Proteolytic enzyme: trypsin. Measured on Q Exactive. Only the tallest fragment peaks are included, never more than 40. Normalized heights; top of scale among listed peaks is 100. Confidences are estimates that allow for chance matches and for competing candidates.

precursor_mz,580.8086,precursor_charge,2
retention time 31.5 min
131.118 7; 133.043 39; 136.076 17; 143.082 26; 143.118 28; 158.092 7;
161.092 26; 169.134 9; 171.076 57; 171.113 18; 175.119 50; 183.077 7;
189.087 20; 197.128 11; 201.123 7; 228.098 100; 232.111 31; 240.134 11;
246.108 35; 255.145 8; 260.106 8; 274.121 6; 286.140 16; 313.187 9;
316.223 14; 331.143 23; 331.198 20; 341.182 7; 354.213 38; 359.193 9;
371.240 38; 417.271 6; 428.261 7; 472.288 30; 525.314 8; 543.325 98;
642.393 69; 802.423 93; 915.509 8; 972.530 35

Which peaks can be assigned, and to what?
228.098 [b3-H2O+], 543.325 [y5+], 802.423 [y7+], 642.393 [y6+], 171.076 [b2-H2O+], 175.119 [y1+], 133.043 [imm. C(cam)], 371.240 [y3+], 354.213 [y3-NH3+], 972.530 [y9+], 246.108 [b3+], 232.111 [internal C[+57.0215]V-CO], 472.288 [y4+], 143.118 [internal GL-CO], 161.092 [a2+], 331.143 [internal GLC[+57.0215]], 331.198 [a4+], 189.087 [b2+], 171.113 [internal GL], 197.128 [internal PV], 169.134 [internal PV-CO], 313.187 [y6-NH3++], 359.193 [b4+], 260.106 [internal C[+57.0215]V], 915.509 [y8+], 525.314 [y5-H2O+], 158.092 [y1-NH3+], 341.182 [b4-H2O+], 274.121 [internal LC[+57.0215]]

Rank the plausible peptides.
STGLC[+57.0215]VATPVR
P(correct): 99%
Also possible: nothing close

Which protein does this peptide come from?
C4a anaphylatoxin (LOC100059239, A0A9L0R7H5), residues 816 to 826.

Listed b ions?
b2, b3 and b4.

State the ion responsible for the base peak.
m/z 228.098 is due to b3-H2O+, that is, the first 3 residues (STG), charge 1+ after loss of water.

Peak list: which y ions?
y1, y3, y4, y5, y6, y7, y8 and y9.